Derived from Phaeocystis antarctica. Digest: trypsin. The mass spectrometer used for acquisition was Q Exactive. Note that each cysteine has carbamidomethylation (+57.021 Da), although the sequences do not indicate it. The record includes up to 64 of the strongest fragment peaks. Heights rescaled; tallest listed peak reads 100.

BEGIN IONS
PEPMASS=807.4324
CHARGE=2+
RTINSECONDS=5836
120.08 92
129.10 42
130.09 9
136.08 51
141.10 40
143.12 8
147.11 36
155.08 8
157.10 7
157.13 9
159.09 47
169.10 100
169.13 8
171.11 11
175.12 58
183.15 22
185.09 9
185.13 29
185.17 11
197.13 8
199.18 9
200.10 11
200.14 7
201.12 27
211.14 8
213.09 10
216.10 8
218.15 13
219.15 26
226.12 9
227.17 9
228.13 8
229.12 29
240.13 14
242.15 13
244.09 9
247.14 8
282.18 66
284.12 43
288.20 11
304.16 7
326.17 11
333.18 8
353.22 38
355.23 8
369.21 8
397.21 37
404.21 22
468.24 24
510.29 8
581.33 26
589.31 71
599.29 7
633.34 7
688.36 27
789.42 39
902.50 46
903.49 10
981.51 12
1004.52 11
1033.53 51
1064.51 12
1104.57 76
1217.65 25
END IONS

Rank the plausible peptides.
IDPALAMLTNGLADAK (firm)

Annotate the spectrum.
129.10 y1-H2O; 130.09 y1-NH3; 147.11 y1; 200.14 y2-H2O; 201.12 a2; 218.15 y2; 229.12 b2; 242.15 int GLA; 282.18 int PAL; 284.12 int DPA; 326.17 b3; 333.18 y3; 353.22 int PALA; 369.21 a4; 397.21 b4; 404.21 y4; 510.29 b5; 581.33 b6; 688.36 y7; 789.42 y8; 902.50 y9; 1033.53 y10; 1104.57 y11; 1217.65 y12

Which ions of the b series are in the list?
b2, b3, b4, b5 and b6.

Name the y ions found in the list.
y1, y2, y3, y4, y7, y8, y9, y10, y11 and y12.

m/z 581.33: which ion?
That's b6 at m/z 581.33, in other words the first 6 residues (IDPALA), charge 1+.